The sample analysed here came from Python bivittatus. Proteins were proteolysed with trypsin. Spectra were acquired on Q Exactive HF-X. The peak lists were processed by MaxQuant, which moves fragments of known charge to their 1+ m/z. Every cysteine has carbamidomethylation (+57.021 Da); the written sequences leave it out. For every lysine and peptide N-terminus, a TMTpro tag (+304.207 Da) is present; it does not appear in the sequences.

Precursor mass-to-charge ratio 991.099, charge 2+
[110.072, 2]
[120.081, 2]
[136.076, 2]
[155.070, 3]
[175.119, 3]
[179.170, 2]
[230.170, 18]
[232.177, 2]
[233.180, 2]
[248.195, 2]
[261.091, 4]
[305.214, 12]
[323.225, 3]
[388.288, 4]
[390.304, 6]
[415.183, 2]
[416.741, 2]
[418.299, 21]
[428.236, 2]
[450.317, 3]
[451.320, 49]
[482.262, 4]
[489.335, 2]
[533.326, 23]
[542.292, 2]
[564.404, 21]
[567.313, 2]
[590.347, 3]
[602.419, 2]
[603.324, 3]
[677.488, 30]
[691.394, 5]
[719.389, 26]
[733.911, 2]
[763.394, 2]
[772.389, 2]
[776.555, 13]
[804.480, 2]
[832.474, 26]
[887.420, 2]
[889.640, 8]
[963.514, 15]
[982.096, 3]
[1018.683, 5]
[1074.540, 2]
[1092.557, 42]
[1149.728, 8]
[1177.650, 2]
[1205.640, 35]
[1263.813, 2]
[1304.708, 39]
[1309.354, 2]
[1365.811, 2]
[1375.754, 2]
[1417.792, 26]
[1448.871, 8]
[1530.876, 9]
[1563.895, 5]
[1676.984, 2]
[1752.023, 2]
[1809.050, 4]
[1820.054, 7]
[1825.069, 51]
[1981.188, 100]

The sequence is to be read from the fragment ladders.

Precursor neutral mass is 1980.183 Da (m/z 991.099, charge state 2+).

From a start of water plus a proton (19.018), the y ions read from the C-terminal end:
y1 451.320: +432.302 = K(+304.21)
y2 564.404: +113.084 = L/I
y3 677.488: +113.084 = L/I
y4 776.555: +99.067 = V
y5 889.640: +113.085 = L/I
y6 1018.683: +129.043 = E
y7 1149.728: +131.045 = M
y(n) 1448.871: +299.143 = a gap of unknown composition
y(n) 1563.895: +115.024 = D
Difference between MH+ and the last y ion: 417.30 = L/I with the terminal +304.21

b series, N-terminal end first, starting from the mass of a proton (1.007):
b1 418.299: +417.292 = L/I with the terminal +304.21
b2 533.326: +115.027 = D
b3 590.347: +57.021 = G
b4 719.389: +129.042 = E
b5 832.474: +113.085 = L/I
b6 963.514: +131.040 = M
b7 1092.557: +129.043 = E
b8 1205.640: +113.083 = L/I
b9 1304.708: +99.068 = V
b10 1417.792: +113.084 = L/I
b11 1530.876: +113.084 = L/I
Gap from the last b ion to MH+ - H2O: 432.30 = K(+304.21)

The match is the peptide IDGEIMELVLIK. Its calculated mass is 1980.183 Da. These steps cannot tell L from I.

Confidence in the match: very high
Annotation: 451.320 (y1), 564.404 (y2), 677.488 (y3), 776.555 (y4), 889.640 (y5), 1018.683 (y6), 1149.728 (y7), 1448.871 (y10), 1563.895 (y11), 418.299 (b1), 533.326 (b2), 590.347 (b3), 719.389 (b4), 832.474 (b5), 963.514 (b6), 1092.557 (b7), 1205.640 (b8), 1304.708 (b9), 1417.792 (b10), 1530.876 (b11), 1074.540 (b7-18), 390.304 (a1), 691.394 (a4), 804.480 (a5), 1177.650 (a8), 982.096 (precursor-18^2), 1981.188 (precursor), 261.091 (ME internal), 415.183 (DGEI internal), 305.214 (whole tag)